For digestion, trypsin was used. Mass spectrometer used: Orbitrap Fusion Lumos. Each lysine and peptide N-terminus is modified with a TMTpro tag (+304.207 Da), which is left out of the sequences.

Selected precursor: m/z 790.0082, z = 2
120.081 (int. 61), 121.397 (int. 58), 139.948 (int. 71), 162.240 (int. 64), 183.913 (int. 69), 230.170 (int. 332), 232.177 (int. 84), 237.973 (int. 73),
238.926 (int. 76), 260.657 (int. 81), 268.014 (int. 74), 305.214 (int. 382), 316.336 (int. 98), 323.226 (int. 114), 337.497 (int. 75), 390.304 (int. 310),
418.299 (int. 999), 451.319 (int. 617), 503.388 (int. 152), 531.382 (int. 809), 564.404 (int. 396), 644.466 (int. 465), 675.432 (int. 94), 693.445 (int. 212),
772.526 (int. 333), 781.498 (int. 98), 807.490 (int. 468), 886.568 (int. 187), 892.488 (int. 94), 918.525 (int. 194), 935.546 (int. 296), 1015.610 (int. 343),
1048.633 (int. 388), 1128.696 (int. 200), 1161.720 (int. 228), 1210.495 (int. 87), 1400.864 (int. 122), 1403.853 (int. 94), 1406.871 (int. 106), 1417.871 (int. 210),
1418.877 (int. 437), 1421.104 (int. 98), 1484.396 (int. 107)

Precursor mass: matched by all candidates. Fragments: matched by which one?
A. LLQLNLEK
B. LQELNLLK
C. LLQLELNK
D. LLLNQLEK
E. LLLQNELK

Selected: E, LLLQNELK. Matched b and y ions stand at 10 for A, 6 for B, 8 for C, 10 for D and 14 for E.

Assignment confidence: firm
Ion assignments: 451.319 [y1], 564.404 [y2], 693.445 [y3], 807.490 [y4], 935.546 [y5], 1048.633 [y6], 1161.720 [y7], 418.299 [b1], 531.382 [b2], 644.466 [b3], 772.526 [b4], 886.568 [b5], 1015.610 [b6], 1128.696 [b7], 675.432 [y3-18], 918.525 [y5-17], 390.304 [a1], 503.388 [a2], 781.498 [precursor-17^2+], 305.214 [tag ion]